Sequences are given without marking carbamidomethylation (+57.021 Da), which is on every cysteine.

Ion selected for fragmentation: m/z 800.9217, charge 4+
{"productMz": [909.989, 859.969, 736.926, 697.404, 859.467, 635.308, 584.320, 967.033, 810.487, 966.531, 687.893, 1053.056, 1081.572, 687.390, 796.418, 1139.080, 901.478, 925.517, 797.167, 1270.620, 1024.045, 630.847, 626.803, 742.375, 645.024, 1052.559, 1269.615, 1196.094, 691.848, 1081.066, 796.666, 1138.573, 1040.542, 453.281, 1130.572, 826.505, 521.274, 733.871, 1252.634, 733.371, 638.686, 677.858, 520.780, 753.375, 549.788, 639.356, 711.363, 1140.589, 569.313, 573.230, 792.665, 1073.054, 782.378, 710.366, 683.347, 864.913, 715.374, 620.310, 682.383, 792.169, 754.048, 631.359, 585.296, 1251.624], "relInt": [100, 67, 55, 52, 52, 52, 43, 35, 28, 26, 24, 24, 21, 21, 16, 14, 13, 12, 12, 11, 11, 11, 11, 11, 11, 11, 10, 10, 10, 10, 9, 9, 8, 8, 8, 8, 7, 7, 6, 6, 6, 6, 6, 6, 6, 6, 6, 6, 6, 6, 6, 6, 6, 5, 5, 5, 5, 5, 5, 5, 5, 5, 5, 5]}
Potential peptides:
- KPLNMILDDGGDLTNMVIDRYPELVAGIK - 99%
Modified residues: none; Formula: C141H234N36O44S2; Error: -1.4 ppm; Backbone bonds with an ion: 15 of 28; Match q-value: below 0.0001; Observed mass: 3199.658 Da; Stretches of unproven order: K1-N4, N15-M16, D19-Y21, P22-K29
Peak assignments: y8 826.51; y11²⁺ 630.85; y12²⁺ 687.39; y13²⁺ 736.93; y15²⁺ 859.47; y16²⁺ 909.99; y17²⁺ 966.53; y18²⁺ 1024.05; y19²⁺ 1052.56; y20²⁺ 1081.07; y21²⁺ 1138.57; y22²⁺ 1196.09; y23²⁺ 1252.63; b4 453.28; b5 584.32; b6 697.40; b7 810.49; b8 925.52; b9 1040.54; b9²⁺ 520.78; b12 1269.62; b12²⁺ 635.31; b13²⁺ 691.85; b14²⁺ 742.38; b16²⁺ 864.91; y16-NH3²⁺ 901.48; b14-H2O²⁺ 733.37; parent-H2O⁴⁺ 796.42; parent-NH3⁴⁺ 796.67; int(PLNMI) 569.31; y12²⁺ 13C 687.89; b14-H2O²⁺ 13C 733.87; y15²⁺ 13C 859.97; y17²⁺ 13C 967.03; y19²⁺ 13C 1053.06; y20²⁺ 13C 1081.57; y21²⁺ 13C 1139.08; b12 13C 1270.62

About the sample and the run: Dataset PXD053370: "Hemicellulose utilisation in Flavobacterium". The sample was taken from Flavobacterium sp. F52. Sample details: strain: DSM2064 (UW101); material: whole cells; medium: minimal A medium with xyloglucan. The enzyme used for digestion was trypsin. The mass spectrometer was Orbitrap Fusion.